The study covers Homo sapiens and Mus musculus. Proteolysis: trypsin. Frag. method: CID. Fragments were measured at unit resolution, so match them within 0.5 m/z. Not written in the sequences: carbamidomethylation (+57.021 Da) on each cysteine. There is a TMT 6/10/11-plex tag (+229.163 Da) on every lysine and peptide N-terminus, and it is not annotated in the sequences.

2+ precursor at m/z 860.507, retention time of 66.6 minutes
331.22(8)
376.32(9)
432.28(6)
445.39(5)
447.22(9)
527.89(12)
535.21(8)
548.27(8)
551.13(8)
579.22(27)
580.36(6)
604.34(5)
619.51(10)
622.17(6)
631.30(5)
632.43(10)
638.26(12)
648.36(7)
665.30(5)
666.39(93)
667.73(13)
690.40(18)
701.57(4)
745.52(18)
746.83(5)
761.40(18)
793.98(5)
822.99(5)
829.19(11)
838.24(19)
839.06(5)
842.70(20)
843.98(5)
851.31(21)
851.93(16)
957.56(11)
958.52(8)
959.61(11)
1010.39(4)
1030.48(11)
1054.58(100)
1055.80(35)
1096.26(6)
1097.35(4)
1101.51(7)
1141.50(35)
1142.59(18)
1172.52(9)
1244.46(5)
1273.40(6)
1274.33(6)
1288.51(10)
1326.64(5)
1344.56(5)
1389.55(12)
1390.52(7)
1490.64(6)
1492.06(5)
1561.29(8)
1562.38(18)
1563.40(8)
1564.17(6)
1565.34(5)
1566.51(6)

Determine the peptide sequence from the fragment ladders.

In neutral form, the 2+ precursor at m/z 860.507 has a mass of 1718.999 Da.

In the y series, reading runs from the C-terminus and begins at water plus a proton (19.018):
y1 376.32: +357.30 = K(+229.16)
y2 447.22: +70.90 = A
y3 548.27: +101.05 = T
y4 619.51: +71.24 = A
y5 690.40: +70.89 = A
y6 761.40: +71.00 = A
y8 957.56: +196.16 = maybe P + V; order not shown
y9 1054.58: +97.02 = P
y10 1141.50: +86.92 = S
y11 1288.51: +147.01 = F
y12 1389.55: +101.04 = T
From the last y ion to the whole peptide (MH+): 330.46 = T with the terminal +229.16

Beginning at a proton (1.007), read the b ions from the N-terminus:
b1 331.22: +330.21 = T with the terminal +229.16
b2 432.28: +101.06 = T
b3 579.22: +146.94 = F
b4 666.39: +87.17 = S
b? 959.61: +293.22 = maybe H + R; order not shown
b? 1030.48: +70.87 = A
b? 1101.51: +71.03 = A
b? 1172.52: +71.01 = A
b? 1344.56: +172.04 = maybe A + T, or D + G; order not shown
The last b ion falls 357.44 short of MH+ minus water, which corresponds to K(+229.16)

That gives TTFSP(196.16 Da)AAATAK; these steps do not settle the rest.

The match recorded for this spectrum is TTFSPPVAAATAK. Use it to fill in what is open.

196.16 = PV (calculated 196.121)
The whole peptide comes to 1718.997 Da, against 1718.999 measured.

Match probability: 99%
Explained peaks:
| m/z | ion |
|---|---|
| 331.22 | b1 |
| 376.32 | y1 |
| 432.28 | b2 |
| 447.22 | y2 |
| 527.89 | y9²⁺ |
| 548.27 | y3 |
| 551.13 | a3 |
| 579.22 | b3 |
| 580.36 | b3 M+1 |
| 619.51 | y4 |
| 638.26 | a4 |
| 648.36 | b4-H2O |
| 666.39 | b4 |
| 690.40 | y5 |
| 745.52 | b5-H2O |
| 761.40 | y6 |
| 851.31 | precursor-H2O²⁺ |
| 957.56 | y8 |
| 958.52 | y8 M+1 |
| 959.61 | b7 |
| 1030.48 | b8 |
| 1054.58 | y9 |
| 1101.51 | b9 |
| 1141.50 | y10 |
| 1142.59 | y10 M+1 |
| 1172.52 | b10 |
| 1288.51 | y11 |
| 1326.64 | b12-H2O |
| 1344.56 | b12 |
| 1389.55 | y12 |
| 1390.52 | y12 M+1 |